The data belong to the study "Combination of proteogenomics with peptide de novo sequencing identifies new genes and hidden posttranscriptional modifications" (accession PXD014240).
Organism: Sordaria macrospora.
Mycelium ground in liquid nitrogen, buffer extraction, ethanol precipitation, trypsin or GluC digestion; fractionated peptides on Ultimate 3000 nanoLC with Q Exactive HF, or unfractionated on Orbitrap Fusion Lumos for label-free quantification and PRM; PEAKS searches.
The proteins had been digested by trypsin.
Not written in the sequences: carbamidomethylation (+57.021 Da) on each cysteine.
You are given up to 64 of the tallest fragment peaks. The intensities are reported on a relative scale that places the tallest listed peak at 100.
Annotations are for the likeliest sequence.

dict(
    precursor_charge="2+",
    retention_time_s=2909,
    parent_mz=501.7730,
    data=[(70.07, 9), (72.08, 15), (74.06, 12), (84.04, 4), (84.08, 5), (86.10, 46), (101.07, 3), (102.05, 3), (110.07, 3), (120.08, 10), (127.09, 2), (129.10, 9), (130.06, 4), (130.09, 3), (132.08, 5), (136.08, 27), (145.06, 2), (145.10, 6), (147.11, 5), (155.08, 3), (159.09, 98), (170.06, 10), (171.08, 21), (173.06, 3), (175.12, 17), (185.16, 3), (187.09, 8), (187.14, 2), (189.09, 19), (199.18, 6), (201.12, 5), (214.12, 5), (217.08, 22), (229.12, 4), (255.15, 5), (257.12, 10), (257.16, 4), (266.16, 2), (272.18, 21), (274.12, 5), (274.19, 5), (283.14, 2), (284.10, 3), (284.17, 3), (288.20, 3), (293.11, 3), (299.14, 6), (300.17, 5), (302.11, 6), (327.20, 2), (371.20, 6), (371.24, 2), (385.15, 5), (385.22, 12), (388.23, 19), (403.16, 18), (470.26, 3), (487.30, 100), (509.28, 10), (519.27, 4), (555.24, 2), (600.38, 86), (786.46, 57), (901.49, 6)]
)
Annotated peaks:
- 487.30: y4
- 159.09: imm(W)
- 600.38: y5
- 786.46: y6
- 86.10: imm(L/I)
- 217.08: b2
- 272.18: int WI-CO
- 189.09: a2
- 388.23: y3
- 403.16: b3
- 175.12: y1
- 72.08: imm(V)
- 74.06: a1
- 385.22: y6-NH3²⁺
- 901.49: y7
- 302.11: int DW
- 371.20: y3-NH3
- 385.15: b3-H2O
- 300.17: int WI
- 214.12: int VN
- 274.19: y2
- 274.12: int DW-CO
- 257.16: y2-NH3
- 327.20: int IVN
Likeliest peptide: TDWIVNVR - 0.99
PTMs: none
Molecular formula: C45H71N13O13
Theoretical neutral mass: 1001.5294 Da
Intensity explained: 72%
Bonds covered: 7 of 7
Taxon: Sordaria macrospora
Neutral mass: 1001.531 Da
Specificity: one end was not made by the enzyme
Residues whose order the peaks leave open: none